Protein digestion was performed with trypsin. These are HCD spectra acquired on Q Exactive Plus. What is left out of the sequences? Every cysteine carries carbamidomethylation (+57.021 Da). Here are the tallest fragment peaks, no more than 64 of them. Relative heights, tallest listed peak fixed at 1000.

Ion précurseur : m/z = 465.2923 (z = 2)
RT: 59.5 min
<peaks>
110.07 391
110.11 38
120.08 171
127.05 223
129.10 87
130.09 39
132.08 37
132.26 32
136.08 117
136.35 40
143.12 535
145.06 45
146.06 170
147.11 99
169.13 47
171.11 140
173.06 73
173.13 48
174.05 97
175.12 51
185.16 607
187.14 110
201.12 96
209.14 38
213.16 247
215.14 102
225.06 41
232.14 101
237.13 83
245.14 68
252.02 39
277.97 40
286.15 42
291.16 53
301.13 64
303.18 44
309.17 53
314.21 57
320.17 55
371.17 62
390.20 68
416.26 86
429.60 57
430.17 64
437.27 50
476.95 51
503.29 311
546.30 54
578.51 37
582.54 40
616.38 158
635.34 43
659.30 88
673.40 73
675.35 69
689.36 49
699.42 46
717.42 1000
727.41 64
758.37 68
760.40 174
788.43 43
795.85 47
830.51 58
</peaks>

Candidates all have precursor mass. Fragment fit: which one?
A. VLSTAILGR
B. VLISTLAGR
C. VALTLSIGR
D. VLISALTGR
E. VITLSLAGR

VITLSLAGR, listed as E. b and y ion matches: 5 for A, 7 for B, 4 for C, 5 for D and 10 for E.

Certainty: confident, 99%
Peak assignments:
* 717.42 = y7
* 185.16 = a2
* 503.29 = y5
* 213.16 = b2
* 616.38 = y6
* 232.14 = y2
* 416.26 = y4
* 830.51 = y8
* 314.21 = b3
* 175.12 = y1
* 699.42 = y7-H2O
* 303.18 = y3
* 286.15 = y3-NH3